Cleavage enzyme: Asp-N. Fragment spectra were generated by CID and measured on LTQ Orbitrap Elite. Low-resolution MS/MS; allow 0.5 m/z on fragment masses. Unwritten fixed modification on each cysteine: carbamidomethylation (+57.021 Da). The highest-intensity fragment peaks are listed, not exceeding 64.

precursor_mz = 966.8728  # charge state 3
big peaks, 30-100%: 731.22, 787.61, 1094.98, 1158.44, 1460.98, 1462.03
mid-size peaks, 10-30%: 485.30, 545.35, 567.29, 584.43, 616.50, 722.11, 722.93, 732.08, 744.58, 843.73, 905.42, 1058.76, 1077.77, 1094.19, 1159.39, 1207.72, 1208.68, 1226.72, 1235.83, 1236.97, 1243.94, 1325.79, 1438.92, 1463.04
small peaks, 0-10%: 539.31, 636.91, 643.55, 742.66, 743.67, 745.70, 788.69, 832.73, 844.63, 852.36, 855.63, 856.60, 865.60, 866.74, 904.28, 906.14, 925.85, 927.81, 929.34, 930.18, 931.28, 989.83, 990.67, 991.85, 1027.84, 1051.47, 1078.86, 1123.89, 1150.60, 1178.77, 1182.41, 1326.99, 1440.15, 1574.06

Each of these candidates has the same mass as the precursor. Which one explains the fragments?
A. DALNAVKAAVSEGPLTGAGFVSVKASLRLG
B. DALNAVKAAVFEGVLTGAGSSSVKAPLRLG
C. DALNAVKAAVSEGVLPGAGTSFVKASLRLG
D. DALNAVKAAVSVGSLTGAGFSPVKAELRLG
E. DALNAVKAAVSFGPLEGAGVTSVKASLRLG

Best fit: C

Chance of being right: 99%
Peak annotations:
mz,ion
485.30,b5
545.35,y5
584.43,b6
616.50,y6
722.11,y15-H2O^2
731.22,y15^2
744.58,y7
745.70,y7 iso1
787.61,y16^2
832.73,b18^2
843.73,y8
844.63,y8 iso1
856.60,y18-H2O^2
865.60,y18^2
930.18,y19^2
1058.76,y22^2
1077.77,y10
1078.86,y10 iso1
1094.19,y23^2
1158.44,y24^2
1178.77,y11
1207.72,y25^2
1208.68,b13-H2O
1226.72,b13
1235.83,y12
1236.97,y12 iso1
1325.79,b14
1438.92,b15
1460.98,y15
1462.03,y15 iso1
1574.06,y16